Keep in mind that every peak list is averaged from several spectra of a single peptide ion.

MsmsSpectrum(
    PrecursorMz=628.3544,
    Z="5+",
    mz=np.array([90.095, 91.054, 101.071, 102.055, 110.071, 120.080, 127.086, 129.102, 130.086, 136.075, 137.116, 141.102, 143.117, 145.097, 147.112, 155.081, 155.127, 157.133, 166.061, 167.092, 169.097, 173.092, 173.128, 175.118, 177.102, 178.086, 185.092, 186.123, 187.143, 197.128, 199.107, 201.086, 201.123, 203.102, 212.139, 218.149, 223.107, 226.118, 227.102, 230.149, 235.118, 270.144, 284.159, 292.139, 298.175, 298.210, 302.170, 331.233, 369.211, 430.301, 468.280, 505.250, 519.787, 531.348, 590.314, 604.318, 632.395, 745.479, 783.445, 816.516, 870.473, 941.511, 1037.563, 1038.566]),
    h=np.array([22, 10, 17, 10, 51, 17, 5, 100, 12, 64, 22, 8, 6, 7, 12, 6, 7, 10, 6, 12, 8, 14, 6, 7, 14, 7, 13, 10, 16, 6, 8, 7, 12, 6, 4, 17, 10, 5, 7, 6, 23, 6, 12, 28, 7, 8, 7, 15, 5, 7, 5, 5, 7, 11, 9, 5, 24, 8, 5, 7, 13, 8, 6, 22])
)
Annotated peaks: [(110.071, "immonium H"), (129.102, "y1-H2O"), (130.086, "y1-NH3"), (147.112, "y1"), (201.123, "y2-NH3"), (218.149, "y2"), (270.144, "b2-NH3"), (284.159, "int. TTV-H2O"), (302.170, "int. TTV"), (331.233, "y3"), (430.301, "y4"), (531.348, "y5"), (604.318, "int. PHVNVG"), (632.395, "y6"), (745.479, "y7"), (816.516, "y8")]
Candidate: T(cam)KPHVNVGTIGHVDHGKTTLTAAITTVLAK, probability 90%
Elemental formula: C138H233N41O42 | Calculated mass: 3136.7357 Da | Order not shown by the fragments: T1-A22

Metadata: Source organism: Escherichia coli. Which fragmentation method? HCD.